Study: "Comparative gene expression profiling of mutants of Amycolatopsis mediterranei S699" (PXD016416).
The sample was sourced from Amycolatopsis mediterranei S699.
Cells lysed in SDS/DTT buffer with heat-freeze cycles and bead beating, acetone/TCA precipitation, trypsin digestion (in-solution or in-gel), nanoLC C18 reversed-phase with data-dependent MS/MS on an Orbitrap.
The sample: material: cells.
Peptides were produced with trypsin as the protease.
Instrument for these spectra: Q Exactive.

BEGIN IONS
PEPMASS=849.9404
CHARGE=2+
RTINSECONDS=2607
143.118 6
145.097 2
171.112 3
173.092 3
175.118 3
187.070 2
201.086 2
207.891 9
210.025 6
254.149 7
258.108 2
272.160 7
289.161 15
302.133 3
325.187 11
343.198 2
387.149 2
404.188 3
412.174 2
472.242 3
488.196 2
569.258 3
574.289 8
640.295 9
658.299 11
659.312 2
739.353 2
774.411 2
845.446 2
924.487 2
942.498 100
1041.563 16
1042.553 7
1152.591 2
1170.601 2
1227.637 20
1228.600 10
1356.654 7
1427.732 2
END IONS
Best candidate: AVTAEGEVPATVGIDGGR
How sure: 0.99
Elemental formula: C71H119N21O27
Precursor mass error: +4.6 ppm
Backbone bonds with an ion: 13 of 17
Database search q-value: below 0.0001
Protein match: allantoinase (RAM_09790, A0A9R0NTR1)
Protein positions: 7-24
Species: Amycolatopsis mediterranei
Neutral mass: 1697.866 Da
Ions assigned: 143.12 a2; 145.10 int. TA-CO; 171.11 b2; 173.09 int. TA; 175.12 y1; 187.07 int. EG; 201.09 int. AE; 254.15 b3-H2O; 258.11 int. AEG; 272.16 b3; 289.16 y3; 302.13 int. TAE; 325.19 b4-H2O; 343.20 b4; 387.15 int. AEGE; 404.19 y4; 472.24 b5; 574.29 y6; 640.30 b7-H2O; 658.30 b7; 739.35 b8-H2O; 774.41 y8; 845.45 y9; 924.49 y10-H2O; 942.50 y10; 1041.56 y11; 1152.59 y12-H2O; 1170.60 y12; 1227.64 y13; 1356.65 y14; 1427.73 y15